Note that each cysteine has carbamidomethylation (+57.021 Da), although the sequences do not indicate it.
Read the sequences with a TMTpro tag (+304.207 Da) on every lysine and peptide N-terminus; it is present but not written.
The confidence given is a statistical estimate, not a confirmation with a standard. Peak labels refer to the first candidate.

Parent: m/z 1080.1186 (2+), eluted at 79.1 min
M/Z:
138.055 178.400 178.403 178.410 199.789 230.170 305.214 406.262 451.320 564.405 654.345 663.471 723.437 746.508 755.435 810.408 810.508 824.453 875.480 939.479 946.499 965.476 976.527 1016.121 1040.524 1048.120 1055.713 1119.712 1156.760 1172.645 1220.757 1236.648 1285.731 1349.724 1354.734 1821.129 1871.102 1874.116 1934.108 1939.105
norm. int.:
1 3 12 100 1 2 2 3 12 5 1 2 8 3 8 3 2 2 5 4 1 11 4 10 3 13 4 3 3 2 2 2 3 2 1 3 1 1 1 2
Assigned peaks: y1 451.320, y2 564.405, y3 663.471, y4 810.508, y7 1119.712, y8 1220.757, b1 406.262, b3 654.345, b5 824.453, b6 939.479, b7 1040.524, b9 1236.648, b10 1349.724, y4-CH4SO 746.508, y7-CH4SO 1055.713, y8-CH4SO 1156.760, b6-CH4SO 875.480, b7-CH4SO 976.527, b9-CH4SO 1172.645, b10-CH4SO 1285.731, prec-CH4SO^2 1048.120, cleaved tag 305.214
Proposed sequence: TM[Oxidation]TGLDTPVLM[Oxidation]VIK
How sure: very high, 99%
Theoretical neutral mass: 2158.2238 Da
Matched intensity: 32%
Taxon: Homo sapiens
Order not fixed by the main ion series: M2-T3, G4-L5, P8-V9

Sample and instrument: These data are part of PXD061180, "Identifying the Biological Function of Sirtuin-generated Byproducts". Material from Homo sapiens was analysed. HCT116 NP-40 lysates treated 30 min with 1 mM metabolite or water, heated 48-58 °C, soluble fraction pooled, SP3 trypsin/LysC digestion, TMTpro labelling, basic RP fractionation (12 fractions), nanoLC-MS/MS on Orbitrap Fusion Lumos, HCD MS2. The peptides result from digestion with trypsin. Tandem mass spectra were obtained on Orbitrap Fusion Lumos by means of HCD fragmentation.